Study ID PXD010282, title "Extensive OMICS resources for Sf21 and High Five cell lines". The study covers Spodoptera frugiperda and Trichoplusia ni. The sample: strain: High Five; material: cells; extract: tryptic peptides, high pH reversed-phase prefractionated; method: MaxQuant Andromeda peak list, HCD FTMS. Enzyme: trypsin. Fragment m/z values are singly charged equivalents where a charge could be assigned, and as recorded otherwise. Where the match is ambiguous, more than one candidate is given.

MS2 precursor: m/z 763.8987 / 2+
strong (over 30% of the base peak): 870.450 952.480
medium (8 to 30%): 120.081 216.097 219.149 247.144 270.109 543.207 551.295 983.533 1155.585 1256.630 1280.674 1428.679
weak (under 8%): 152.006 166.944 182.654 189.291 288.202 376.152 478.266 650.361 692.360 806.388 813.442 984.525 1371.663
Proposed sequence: VFSQLPYDVLW(+31.99)K 35%
Neutral mass: 1525.783 Da
Ion assignments: 120.08 (imm F); 216.10 (internal SQ); 219.15 (a2); 247.14 (b2); 376.15 (internal PYD); 478.27 (y3); 692.36 (y5); 952.48 (y7)